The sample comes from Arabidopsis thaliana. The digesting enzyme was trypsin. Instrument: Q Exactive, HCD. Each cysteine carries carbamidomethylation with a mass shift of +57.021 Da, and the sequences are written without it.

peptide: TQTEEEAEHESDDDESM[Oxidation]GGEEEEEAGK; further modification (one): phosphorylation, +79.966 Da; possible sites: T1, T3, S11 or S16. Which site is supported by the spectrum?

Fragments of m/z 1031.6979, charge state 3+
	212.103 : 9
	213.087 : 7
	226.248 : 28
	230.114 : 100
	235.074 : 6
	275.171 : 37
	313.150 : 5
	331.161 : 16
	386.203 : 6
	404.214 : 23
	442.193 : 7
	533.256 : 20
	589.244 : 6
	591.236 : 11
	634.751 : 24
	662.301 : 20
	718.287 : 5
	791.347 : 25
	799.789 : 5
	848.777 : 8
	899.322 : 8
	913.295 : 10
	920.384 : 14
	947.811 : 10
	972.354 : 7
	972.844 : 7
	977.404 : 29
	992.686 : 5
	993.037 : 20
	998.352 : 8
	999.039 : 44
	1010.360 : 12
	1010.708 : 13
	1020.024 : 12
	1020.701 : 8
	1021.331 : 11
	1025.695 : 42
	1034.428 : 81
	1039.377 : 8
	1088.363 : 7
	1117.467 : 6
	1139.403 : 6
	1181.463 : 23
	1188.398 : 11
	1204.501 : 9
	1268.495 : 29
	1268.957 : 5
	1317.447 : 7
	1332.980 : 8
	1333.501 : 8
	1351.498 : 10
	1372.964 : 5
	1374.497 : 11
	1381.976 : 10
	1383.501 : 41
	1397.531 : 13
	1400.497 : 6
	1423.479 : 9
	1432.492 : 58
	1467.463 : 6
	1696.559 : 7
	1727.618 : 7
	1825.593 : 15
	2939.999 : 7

Placement on S11 fits y12++ at 634.751, y12+ at 1268.495 and b15+ at 1825.593; placement on S16 does not. Checked against b3+ at 331.161, y21++ at 1188.398 and y24++ at 1381.976: S11 fits, no fit for T3. Compatible with b2+ at 230.114, b3+ at 331.161 and y25++ at 1432.492: S11. Not compatible: T1. Modification site S11, peptide TQTEEEAEHES[Phospho]DDDESM[Oxidation]GGEEEEEAGK.

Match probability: 99%
Identified fragments:
| m/z | ion |
|---|---|
| 275.171 | y3+ |
| 404.214 | y4+ |
| 533.256 | y5+ |
| 662.301 | y6+ |
| 791.347 | y7+ |
| 920.384 | y8+ |
| 977.404 | y9+ |
| 1034.428 | y10+ |
| 1181.463 | y11+ |
| 591.236 | y11++ |
| 1268.495 | y12+ |
| 634.751 | y12++ |
| 1397.531 | y13+ |
| 1088.363 | y19++ |
| 1188.398 | y21++ |
| 1317.447 | y23++ |
| 1381.976 | y24++ |
| 1432.492 | y25++ |
| 230.114 | b2+ |
| 331.161 | b3+ |
| 589.244 | b5+ |
| 718.287 | b6+ |
| 1696.559 | b14+ |
| 848.777 | b14++ |
| 1825.593 | b15+ |
| 913.295 | b15++ |
| 386.203 | y4-H2O+ |
| 1117.467 | y11-CH4SO+ |
| 1204.501 | y12-CH4SO+ |
| 1039.377 | y19-H3PO4++ |
| 1332.980 | y24-H3PO4++ |
| 1372.964 | y24-H2O++ |
| 1383.501 | y25-H3PO4++ |
| 1400.497 | y25-CH4SO++ |
| 1423.479 | y25-H2O++ |
| 212.103 | b2-H2O+ |
| 213.087 | b2-NH3+ |
| 313.150 | b3-H2O+ |
| 442.193 | b4-H2O+ |
| 799.789 | b14-H3PO4++ |
| 1727.618 | b15-H3PO4+ |
| 947.811 | b16-H2O++ |
| 1021.331 | b17-H2O++ |
| 999.039 | parent-H3PO4+++ |
| 1010.360 | parent-CH4SO+++ |
| 1025.695 | parent-H2O+++ |
| 235.074 | int(SM[Oxidation]) |